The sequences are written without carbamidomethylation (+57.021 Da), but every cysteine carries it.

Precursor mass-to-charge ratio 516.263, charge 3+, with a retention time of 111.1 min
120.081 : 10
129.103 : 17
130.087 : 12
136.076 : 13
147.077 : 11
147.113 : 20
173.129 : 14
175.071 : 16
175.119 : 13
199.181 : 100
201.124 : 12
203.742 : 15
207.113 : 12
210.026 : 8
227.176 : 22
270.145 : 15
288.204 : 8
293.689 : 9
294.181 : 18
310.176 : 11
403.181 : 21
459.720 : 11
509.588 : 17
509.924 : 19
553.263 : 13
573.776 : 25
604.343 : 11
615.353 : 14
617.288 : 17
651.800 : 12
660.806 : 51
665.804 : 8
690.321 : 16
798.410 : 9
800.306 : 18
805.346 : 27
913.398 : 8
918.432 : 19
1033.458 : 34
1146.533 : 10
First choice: LLSSLDIDHN(deam)QYK
Probability: 0.70
Other candidates: LLSSLDIDHNQ(deam)YK (prob. 0.30)
Precursor neutral mass: 1545.767 Da
Fragment annotation, taking the likeliest candidate: 129.10 [y1-H2O] | 130.09 [y1-NH3] | 136.08 [Imm-Y] | 147.08 [y2-NH3^2] | 147.11 [y1] | 173.13 [internal-LS-CO] | 175.07 [internal-SS] | 199.18 [a2] | 201.12 [internal-LS] | 227.18 [b2] | 310.18 [y2] | 403.18 [y6^2] | 459.72 [y7^2] | 553.26 [y4] | 573.78 [y9^2] | 617.29 [y10^2] | 651.80 [y11-H2O^2] | 660.81 [y11^2] | 690.32 [y5] | 805.35 [y6] | 918.43 [y7] | 1033.46 [y8] | 1146.53 [y9]

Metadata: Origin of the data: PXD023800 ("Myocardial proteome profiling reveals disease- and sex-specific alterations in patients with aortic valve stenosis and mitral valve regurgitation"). The sample was prepared from Homo sapiens. Peptides were generated by digestion with trypsin. Spectra were acquired by HCD fragmentation.